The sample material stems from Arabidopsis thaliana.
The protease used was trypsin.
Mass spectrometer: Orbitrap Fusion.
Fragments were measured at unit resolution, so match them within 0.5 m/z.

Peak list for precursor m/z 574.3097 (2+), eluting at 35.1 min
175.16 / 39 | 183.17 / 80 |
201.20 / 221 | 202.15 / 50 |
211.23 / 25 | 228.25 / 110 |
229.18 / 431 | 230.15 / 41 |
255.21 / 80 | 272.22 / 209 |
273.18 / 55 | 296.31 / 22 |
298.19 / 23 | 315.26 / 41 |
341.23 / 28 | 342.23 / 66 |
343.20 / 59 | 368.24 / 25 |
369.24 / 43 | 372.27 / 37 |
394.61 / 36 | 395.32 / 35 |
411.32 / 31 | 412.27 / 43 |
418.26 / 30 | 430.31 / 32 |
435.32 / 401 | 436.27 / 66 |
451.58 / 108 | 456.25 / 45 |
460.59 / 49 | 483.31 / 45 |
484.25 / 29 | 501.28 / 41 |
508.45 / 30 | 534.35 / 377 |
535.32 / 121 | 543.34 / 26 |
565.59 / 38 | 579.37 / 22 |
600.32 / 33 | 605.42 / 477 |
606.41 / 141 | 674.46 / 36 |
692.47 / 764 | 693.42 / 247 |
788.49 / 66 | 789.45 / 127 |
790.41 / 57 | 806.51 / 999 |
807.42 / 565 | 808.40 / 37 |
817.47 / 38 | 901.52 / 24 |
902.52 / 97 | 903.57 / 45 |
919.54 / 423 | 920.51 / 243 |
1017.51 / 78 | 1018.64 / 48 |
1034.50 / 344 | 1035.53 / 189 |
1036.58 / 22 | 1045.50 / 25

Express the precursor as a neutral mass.
M = (m/z − 1.00728) × 2 = 1146.605 Da.

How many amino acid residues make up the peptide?
A total of 10 residues.

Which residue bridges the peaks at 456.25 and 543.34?
Observed difference: 87.09. Matching residue: serine (S). Residue mass: 87.03.

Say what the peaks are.
175.16 (y1), 201.20 (a2), 211.23 (b2-H2O), 229.18 (b2), 255.21 (y2-NH3), 272.22 (y2), 342.23 (b3), 418.26 (y3-NH3), 435.32 (y3), 436.27 (y3 M+1), 451.58 (y8-H2O²⁺), 456.25 (b4), 534.35 (y4), 535.32 (y4 M+1), 543.34 (b5), 605.42 (y5), 606.41 (y5 M+1), 674.46 (y6-H2O), 692.47 (y6), 693.42 (y6 M+1), 788.49 (y7-H2O), 789.45 (y7-NH3), 790.41 (y7-NH3 M+1), 806.51 (y7), 807.42 (y7 M+1), 901.52 (y8-H2O), 902.52 (y8-NH3), 903.57 (y8-NH3 M+1), 919.54 (y8), 920.51 (y8 M+1), 1017.51 (y9-NH3), 1018.64 (y9-NH3 M+1), 1034.50 (y9), 1035.53 (y9 M+1)

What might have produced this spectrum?
  IDINSAVYPR (confidence 99%)

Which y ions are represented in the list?
y1, y2, y3, y4, y5, y6, y7, y8 and y9.

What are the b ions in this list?
b2, b3, b4 and b5.

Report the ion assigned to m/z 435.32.
That's y3 at m/z 435.32, in other words the last 3 residues (YPR), charge 1+.